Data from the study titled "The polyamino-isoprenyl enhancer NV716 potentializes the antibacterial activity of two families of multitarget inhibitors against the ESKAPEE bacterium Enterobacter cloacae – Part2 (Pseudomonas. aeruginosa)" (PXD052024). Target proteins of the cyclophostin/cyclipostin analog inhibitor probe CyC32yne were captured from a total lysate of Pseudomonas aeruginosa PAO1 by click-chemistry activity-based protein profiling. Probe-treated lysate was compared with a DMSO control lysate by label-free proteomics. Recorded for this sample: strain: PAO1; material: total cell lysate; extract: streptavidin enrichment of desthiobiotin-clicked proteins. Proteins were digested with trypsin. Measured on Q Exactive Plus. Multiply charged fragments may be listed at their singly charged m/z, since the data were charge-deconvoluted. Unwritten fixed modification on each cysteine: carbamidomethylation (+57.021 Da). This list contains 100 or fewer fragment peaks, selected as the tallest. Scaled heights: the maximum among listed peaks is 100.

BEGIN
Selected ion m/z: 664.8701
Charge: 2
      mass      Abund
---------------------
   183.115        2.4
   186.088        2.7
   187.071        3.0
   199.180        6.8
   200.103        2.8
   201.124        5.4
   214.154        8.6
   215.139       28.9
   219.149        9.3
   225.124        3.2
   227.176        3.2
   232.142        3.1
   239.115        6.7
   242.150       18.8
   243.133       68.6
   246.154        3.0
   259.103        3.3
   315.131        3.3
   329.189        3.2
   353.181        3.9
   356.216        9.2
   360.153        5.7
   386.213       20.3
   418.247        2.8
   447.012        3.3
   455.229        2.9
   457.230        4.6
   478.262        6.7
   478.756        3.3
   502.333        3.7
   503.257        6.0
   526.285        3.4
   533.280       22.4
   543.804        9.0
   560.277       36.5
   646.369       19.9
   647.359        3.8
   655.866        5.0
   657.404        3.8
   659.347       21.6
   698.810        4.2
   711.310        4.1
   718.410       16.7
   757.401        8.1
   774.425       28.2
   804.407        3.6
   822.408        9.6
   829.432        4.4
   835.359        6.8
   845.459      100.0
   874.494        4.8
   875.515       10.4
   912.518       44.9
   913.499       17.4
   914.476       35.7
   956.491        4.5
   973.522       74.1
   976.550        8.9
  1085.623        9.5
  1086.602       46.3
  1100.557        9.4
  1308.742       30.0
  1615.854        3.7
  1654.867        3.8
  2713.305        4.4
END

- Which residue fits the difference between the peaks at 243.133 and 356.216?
  The observed gap, 113.083, agrees with the residue mass of leucine or isoleucine (L/I), 113.084.

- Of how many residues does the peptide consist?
  Length: 12 residues.

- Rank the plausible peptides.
  IEIQAQLFGGPR, near certain

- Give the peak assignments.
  [(329.189, "y3"), (386.213, "y4"), (533.280, "y5"), (646.369, "y6"), (774.425, "y7"), (845.459, "y8"), (973.522, "y9"), (1086.602, "y10"), (543.804, "y10++"), (243.133, "b2"), (356.216, "b3"), (757.401, "y7-NH3"), (956.491, "y9-NH3"), (225.124, "b2-H2O"), (215.139, "a2"), (655.866, "parent-H2O++"), (200.103, "internal QA"), (214.154, "internal IQ-CO"), (242.150, "internal IQ")]

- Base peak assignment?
  The signal at m/z 845.459 corresponds to y8, namely the last 8 residues (AQLFGGPR), charge 1+.

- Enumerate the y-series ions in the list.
  y3, y4, y5, y6, y7, y8, y9 and y10.

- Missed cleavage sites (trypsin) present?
  No.

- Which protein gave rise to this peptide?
  Phosphate acetyltransferase (pta, Q9I5A5), residues 150 to 161.